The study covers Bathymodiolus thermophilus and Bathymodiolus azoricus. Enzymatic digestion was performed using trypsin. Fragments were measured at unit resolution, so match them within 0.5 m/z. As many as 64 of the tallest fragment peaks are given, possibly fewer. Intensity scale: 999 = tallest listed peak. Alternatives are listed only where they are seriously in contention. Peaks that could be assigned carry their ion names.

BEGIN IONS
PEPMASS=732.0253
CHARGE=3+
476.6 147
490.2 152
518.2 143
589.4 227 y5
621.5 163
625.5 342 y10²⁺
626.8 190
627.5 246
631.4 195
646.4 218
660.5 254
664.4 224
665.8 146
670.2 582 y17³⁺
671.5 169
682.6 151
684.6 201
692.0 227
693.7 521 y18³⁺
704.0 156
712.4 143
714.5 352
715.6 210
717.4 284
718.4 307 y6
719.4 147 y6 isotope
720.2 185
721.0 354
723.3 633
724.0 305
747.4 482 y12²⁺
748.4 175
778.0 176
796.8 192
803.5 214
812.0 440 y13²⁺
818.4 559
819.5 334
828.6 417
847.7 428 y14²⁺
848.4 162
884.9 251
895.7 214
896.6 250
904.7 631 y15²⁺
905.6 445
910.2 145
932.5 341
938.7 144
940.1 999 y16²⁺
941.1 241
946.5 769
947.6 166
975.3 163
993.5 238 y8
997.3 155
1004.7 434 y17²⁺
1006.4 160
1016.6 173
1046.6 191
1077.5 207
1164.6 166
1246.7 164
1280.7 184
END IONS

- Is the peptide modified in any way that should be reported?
  No, none.

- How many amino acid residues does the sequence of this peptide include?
  It contains 19 residues.

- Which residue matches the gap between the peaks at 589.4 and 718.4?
  The gap is 129.0, which matches glutamate (E), residue mass 129.0.

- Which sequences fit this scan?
  DAEANAEEDKKFQELVTTR
How sure: 99%

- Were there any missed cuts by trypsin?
  2 (after K10 and K11).

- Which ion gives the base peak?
  Peak at m/z 940.1, assigned y16²⁺: the last 16 residues (ANAEEDKKFQELVTTR), charge 2+.

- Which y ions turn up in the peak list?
  y5, y6, y8, y10, y12, y13, y14, y15, y16, y17 and y18.